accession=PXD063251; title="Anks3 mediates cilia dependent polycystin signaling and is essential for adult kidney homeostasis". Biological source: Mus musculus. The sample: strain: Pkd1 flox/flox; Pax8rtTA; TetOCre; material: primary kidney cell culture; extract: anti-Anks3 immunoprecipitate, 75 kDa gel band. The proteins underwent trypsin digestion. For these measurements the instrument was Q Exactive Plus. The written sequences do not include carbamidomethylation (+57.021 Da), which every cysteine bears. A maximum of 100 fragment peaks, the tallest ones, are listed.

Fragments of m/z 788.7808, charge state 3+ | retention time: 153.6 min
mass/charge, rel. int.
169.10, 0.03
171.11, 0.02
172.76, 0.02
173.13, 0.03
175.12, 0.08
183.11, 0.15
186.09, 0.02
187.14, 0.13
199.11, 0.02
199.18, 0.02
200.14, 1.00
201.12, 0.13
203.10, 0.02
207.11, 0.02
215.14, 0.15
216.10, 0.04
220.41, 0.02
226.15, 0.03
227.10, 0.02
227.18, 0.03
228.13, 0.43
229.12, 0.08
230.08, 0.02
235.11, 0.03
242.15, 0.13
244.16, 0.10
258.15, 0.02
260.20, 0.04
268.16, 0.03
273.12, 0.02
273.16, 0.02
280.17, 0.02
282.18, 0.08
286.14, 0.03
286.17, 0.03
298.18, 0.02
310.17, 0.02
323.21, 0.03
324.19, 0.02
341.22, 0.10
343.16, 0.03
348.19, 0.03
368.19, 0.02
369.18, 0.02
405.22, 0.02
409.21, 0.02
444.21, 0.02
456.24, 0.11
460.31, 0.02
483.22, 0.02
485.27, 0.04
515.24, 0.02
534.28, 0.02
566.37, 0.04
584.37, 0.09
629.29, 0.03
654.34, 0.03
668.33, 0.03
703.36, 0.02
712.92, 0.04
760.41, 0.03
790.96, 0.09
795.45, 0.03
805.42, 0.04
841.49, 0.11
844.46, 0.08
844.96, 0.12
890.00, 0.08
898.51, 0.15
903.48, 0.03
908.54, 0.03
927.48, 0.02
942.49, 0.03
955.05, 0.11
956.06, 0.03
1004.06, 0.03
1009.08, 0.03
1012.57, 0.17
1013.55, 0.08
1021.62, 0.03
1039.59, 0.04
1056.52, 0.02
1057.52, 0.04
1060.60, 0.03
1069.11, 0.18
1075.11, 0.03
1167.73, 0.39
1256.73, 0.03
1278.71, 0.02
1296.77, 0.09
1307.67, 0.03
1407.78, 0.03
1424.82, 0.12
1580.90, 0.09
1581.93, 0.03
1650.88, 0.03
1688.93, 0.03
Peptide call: NILDINTGVQEPPRPLFSLIK - very high
Modifications: none | Formula: C108H178N28O31 | Calculated monoisotopic mass: 2363.3213 Da | Bonds covered: 12 of 20 | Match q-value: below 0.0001 | Taxon: Mus musculus | Observed mass: 2363.321 Da | Residues whose order the peaks leave open: N1-I2, G8-V9, P12-F17, I20-K21
Interpreted peaks:
- 200.14: a2
- 228.13: b2
- 1167.73: y10
- 1069.11: y19^2+
- 1012.57: y18^2+
- 183.11: SL-H2O internal
- 898.51: y16^2+
- 201.12: SL internal
- 187.14: y3^2+
- 1424.82: y12
- 955.05: y17^2+
- 456.24: b4
- 841.49: y15^2+
- 341.22: b3
- 790.96: y14^2+
- 1296.77: y11
- 1580.90: y14
- 584.37: y10^2+
- 890.00: y16-NH3^2+
- 229.12: LD internal
- 712.92: y12^2+
- 216.10: NT internal
- 260.20: y2
- 235.11: FS internal
- 348.19: LFS internal
- 343.16: DIN internal
- 1060.60: y19-NH3^2+
- 323.21: b3-H2O
- 173.13: SL-CO internal
- 227.18: IL internal
- 460.31: y4
- 207.11: FS-CO internal
- 273.12: NTG internal
- 199.18: IL-CO internal
- 324.19: b3-NH3
- 199.11: EP-CO internal
- 444.21: DINT internal
- 227.10: EP internal
- 258.15: TGV internal